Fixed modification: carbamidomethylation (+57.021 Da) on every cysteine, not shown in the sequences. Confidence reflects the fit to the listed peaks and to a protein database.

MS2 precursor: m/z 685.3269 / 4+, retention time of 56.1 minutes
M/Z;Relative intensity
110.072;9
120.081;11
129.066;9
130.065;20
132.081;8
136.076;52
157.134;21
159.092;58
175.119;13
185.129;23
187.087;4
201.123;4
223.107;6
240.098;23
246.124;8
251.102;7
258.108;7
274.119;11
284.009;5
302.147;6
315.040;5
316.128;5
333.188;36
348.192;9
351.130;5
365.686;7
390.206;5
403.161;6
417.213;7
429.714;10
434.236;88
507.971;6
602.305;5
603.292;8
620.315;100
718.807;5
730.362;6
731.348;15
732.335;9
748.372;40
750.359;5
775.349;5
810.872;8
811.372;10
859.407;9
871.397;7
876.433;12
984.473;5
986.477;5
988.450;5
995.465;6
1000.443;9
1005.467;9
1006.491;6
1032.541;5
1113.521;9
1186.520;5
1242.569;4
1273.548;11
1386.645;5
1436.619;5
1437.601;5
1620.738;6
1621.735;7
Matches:
* LAYSWEFTEAHVDAIEQQWTGTR, 0.99
Modifications: none | Molecular formula: C124H176N32O39 | Neutral mass: 2737.278 Da | Order taken from the database: L1-A2, S4-D13, G21-T22
Matched peaks:
175.119 → y1 +R
333.188 → y3 +GT
434.236 → y4 +T
620.315 → y5 +W
748.372 → y6 +Q
876.433 → y7 +Q
1005.467 → y8 +E
185.129 → b2 +LA
348.192 → b3 +Y
775.349 → b13(2+)
1620.738 → b14 +A
810.872 → b14(2+)
602.305 → y5-H2O
302.147 → y5-NH3(2+)
730.362 → y6-H2O
731.348 → y6-NH3
365.686 → y6-H2O(2+)
859.407 → y7-NH3
429.714 → y7-H2O(2+)
988.450 → y8-NH3
417.213 → b4-H2O
603.292 → b5-H2O
732.335 → b6-H2O
157.134 → a2
223.107 → internal-YS-CO
240.098 → internal-EQ-H2O
246.124 → internal-SW-CO
251.102 → internal-YS
258.108 → internal-EQ
274.119 → internal-SW
316.128 → internal-WE
403.161 → internal-SWE
110.072 → imm. H
120.081 → imm. F
136.076 → imm. Y
159.092 → imm. W
811.372 → b14(2+)+i
1621.735 → b14+i

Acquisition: The analysed material came from Homo sapiens. Proteins were digested with trypsin. These are HCD spectra.